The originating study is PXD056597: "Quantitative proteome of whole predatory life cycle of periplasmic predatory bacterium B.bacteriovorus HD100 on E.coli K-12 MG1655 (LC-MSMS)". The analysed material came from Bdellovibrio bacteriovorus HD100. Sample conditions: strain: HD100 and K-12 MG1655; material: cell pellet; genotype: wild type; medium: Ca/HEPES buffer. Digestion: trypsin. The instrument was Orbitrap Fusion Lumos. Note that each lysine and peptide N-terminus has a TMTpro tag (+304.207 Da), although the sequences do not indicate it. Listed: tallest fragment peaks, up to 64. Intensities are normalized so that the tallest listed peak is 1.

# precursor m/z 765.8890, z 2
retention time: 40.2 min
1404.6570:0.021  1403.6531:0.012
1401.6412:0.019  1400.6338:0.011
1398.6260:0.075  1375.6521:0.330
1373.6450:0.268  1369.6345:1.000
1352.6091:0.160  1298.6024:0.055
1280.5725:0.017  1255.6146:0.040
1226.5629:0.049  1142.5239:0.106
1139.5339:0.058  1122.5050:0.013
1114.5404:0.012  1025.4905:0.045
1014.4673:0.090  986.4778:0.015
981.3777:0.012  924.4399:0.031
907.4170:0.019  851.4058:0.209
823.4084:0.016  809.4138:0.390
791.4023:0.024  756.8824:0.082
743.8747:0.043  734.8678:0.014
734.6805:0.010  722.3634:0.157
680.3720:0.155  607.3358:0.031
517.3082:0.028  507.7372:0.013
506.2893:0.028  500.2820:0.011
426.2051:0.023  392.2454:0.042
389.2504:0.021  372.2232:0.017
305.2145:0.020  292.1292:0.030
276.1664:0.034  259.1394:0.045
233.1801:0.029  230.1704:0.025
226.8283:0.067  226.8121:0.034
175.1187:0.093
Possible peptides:
1. SNTDEYQITR (confidence 99%)
Chemical formula: C58[13C]7H104N16[15N]2O24
Calculated mass: 1529.7646 Da
Precursor error: -0.8 ppm
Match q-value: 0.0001
Species: Bdellovibrio bacteriovorus
Neutral mass: 1529.763 Da
Order not shown by the fragments: none
Peak assignments: 175.1187: y(1), 276.1664: y(2), 389.2504: y(3), 517.3082: y(4), 680.3720: y(5), 809.4138: y(6), 924.4399: y(7), 1025.4905: y(8), 1139.5339: y(9), 392.2454: b(1), 506.2893: b(2), 607.3358: b(3), 722.3634: b(4), 851.4058: b(5), 1014.4673: b(6), 1142.5239: b(7), 1255.6146: b(8), 259.1394: y(2)-NH3, 372.2232: y(3)-NH3, 500.2820: y(4)-NH3, 791.4023: y(6)-H2O, 907.4170: y(7)-NH3, 1122.5050: y(9)-NH3, 823.4084: a(5), 986.4778: a(6), 756.8824: prec-H2O^2, 292.1292: int YQ, 305.2145: intact tag